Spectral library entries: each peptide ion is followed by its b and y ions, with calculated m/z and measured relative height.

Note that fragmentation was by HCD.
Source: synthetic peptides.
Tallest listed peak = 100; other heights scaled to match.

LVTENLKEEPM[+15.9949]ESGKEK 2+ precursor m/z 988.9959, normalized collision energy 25
213.1598   16 <b2> / 443.2500   16 <b4> / 461.2718   20 <y4> / 548.3038   60 <y5>
670.3770   49 <b6> / 767.8745   36 <y13++> / 798.4720   22 <b7> / 851.4218   28 <b15++>
882.9197   100 <y15++> / 915.9431   80 <b16++> / 921.4346   99 <y8> / 927.5146   56 <b8>
1050.4772   52 <y9> / 1056.5571   86 <b9> / 1179.5198   59 <y10> / 1307.6147   64 <y11>
1420.6989   24 <y12> / 1516.7200   19 <b13>

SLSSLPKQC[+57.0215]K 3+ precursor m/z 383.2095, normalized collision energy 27
147.1128   3 <y1> / 201.1234   18 <b2> / 288.1554   4 <b3> / 307.1435   6 <y2>
330.6785   34 <y5++> / 387.2206   17 <y6++> / 430.7366   9 <y7++> / 435.2020   8 <y3>
474.2526   95 <y8++> / 530.7946   10 <y9++> / 563.2970   7 <y4> / 660.3497   100 <y5>
773.4338   8 <y6> / 860.4658   3 <y7> / 947.4979   1 <y8>

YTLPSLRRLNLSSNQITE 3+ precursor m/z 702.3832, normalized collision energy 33
148.0604   35 <y1> / 249.1081   68 <y2> / 265.1183   8 <b2> / 362.1922   1 <y3>
607.8538   1 <b10++> / 664.3959   1 <b11++> / 675.3712   6 <b6> / 707.9119   3 <b12++>
751.4279   8 <b13++> / 808.4493   41 <b14++> / 864.4736   13 <y15++> / 872.4786   100 <b15++>
921.0156   6 <y16++> / 929.0207   25 <b16++> / 971.5394   2 <y17++> / 979.5446   6 <b17++>

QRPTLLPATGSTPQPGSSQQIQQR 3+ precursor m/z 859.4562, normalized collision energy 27
175.1190   4 <y1> / 285.1670   5 <b2> / 303.1775   5 <y2> / 403.7478   3 <b7++>
431.2361   15 <y3> / 439.2664   4 <b8++> / 489.7902   7 <b9++> / 518.3009   5 <b10++>
544.3202   7 <y4> / 561.8170   5 <b11++> / 564.7914   100 <y10++> / 596.3515   6 <b5>
612.3408   4 <b12++> / 628.8207   2 <y11++> / 660.8671   2 <b13++> / 672.3787   7 <y5>
677.3471   85 <y12++> / 709.4355   49 <b6> / 724.8964   11 <b14++> / 727.8710   10 <y13++>
799.8977   1 <y15++> / 800.4373   5 <y6> / 801.9335   2 <b16++> / 845.4496   2 <b17++>
877.5254   10 <b8> / 887.4694   8 <y7> / 934.4665   9 <y18++> / 952.9949   1 <b19++>
974.5014   6 <y8> / 978.5731   6 <b9> / 1017.0242   2 <b20++> / 1031.5228   7 <y9>
1035.5946   9 <b10> / 1073.5662   2 <b21++> / 1122.6266   7 <b11> / 1128.5756   93 <y10>
1137.5955   1 <b22++> / 1223.6743   51 <b12> / 1256.6342   5 <y11> / 1353.6870   46 <y12>
1448.7856   17 <b14> / 1454.7346   1 <y13> / 1598.7881   1 <y15>

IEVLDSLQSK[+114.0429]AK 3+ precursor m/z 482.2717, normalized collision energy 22
147.1128   13 <y1> / 218.1499   13 <y2> / 243.1339   45 <b2> / 274.1635   6 <y4++>
338.1928   19 <y5++> / 342.2024   13 <b3> / 394.7349   5 <y6++> / 438.2509   6 <y7++>
455.2864   4 <b4> / 460.2878   18 <y3> / 495.7644   10 <y8++> / 547.3198   100 <y4>
552.3064   18 <y9++> / 570.3134   8 <b5> / 601.8406   65 <y10++> / 614.3326   3 <b10++>
649.8512   2 <b11++> / 657.3454   70 <b6> / 666.3619   27 <y11++> / 675.3784   73 <y5>
770.4294   9 <b7> / 788.4625   4 <y6> / 875.4945   7 <y7> / 990.5214   13 <y8>

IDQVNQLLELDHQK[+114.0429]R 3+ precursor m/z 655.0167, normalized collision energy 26
175.1190   2 <y1> / 229.1183   17 <b2> / 341.6908   3 <y4++> / 357.1768   28 <b3>
399.2043   1 <y5++> / 417.2568   2 <y2> / 455.7463   4 <y6++> / 456.2453   7 <b4>
520.2676   7 <y7++> / 545.3154   4 <y3> / 570.2882   2 <b5> / 576.8096   15 <y8++>
633.3517   16 <y9++> / 682.3743   7 <y4> / 697.3810   14 <y10++> / 698.3468   3 <b6>
754.4024   100 <y11++> / 797.4012   5 <y5> / 803.9366   60 <y12++> / 811.4308   2 <b7>
867.9659   42 <y13++> / 910.4854   5 <y6> / 925.4794   74 <y14++> / 1039.5280   6 <y7>
1152.6119   4 <y8> / 1265.6960   2 <y9>

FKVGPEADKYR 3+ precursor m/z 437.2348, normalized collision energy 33
175.1190   16 <y1> / 233.6423   2 <y3++> / 276.1707   11 <b2> / 291.1557   2 <y4++>
326.6743   6 <y5++> / 329.6816   1 <b6++> / 338.1823   16 <y2> / 375.2391   7 <b3>
391.1956   3 <y6++> / 432.2605   3 <b4> / 439.7220   68 <y7++> / 466.2773   30 <y3>
468.2327   100 <y8++> / 517.7669   31 <y9++> / 581.3042   27 <y4> / 581.8144   15 <y10++>
652.3413   43 <y5> / 658.3559   2 <b6> / 781.3839   29 <y6> / 878.4366   12 <y7>
935.4581   23 <y8> / 1034.5265   4 <y9>

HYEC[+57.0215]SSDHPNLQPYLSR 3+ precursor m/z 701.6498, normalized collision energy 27
175.1190   11 <y1> / 262.1510   6 <y2> / 301.1295   79 <b2> / 375.2350   3 <y3>
430.1721   9 <b3> / 508.6800   44 <b8++> / 538.2984   2 <y4> / 544.2984   92 <y9++>
557.2064   5 <b9++> / 590.2028   5 <b4> / 612.8278   20 <y10++> / 614.2278   30 <b10++>
635.3511   100 <y5> / 670.7698   23 <b11++> / 713.8573   3 <y12++> / 734.7991   39 <b12++>
757.3734   8 <y13++> / 763.4097   30 <y6> / 764.2668   2 <b6> / 837.3887   26 <y14++>
864.8572   5 <b14++> / 876.4938   24 <y7> / 879.2938   45 <b7> / 901.9100   88 <y15++>
964.9152   3 <b16++> / 983.4416   94 <y16++> / 990.5367   17 <y8> / 1016.3527   50 <b8>
1087.5895   70 <y9> / 1224.6484   3 <y10> / 1426.7074   2 <y12>